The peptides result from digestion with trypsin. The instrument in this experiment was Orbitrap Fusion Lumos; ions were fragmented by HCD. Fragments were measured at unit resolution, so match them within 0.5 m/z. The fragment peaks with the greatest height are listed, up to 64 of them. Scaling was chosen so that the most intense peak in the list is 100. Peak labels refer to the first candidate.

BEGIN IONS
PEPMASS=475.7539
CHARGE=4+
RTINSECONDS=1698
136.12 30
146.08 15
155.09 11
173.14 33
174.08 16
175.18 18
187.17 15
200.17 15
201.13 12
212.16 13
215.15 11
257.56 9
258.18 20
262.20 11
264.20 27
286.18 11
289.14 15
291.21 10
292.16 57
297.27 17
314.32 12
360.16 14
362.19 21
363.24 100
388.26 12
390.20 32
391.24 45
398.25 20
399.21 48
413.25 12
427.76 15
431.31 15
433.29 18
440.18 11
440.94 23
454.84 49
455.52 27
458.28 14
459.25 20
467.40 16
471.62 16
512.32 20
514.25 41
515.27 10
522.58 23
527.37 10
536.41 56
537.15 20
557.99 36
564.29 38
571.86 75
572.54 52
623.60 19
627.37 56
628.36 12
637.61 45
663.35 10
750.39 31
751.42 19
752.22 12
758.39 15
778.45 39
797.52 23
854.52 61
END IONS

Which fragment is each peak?
- imm(Y), 136.12
- y1, 175.18
- y2, 262.20
- y5++, 314.32
- b7++, 398.25
- y3, 399.21
- b8++, 454.84
- y4, 514.25
- y4 M+1, 515.27
- b9++, 536.41
- b10++, 571.86
- y5, 627.37
- y5 M+1, 628.36
- b11++, 637.61
- y6, 758.39

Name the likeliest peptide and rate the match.
1) RGRQTPVLYAMLDHSR | 99%

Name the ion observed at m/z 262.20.
The peak at m/z 262.20 belongs to y2, i.e. the last 2 residues (SR), charge 1+.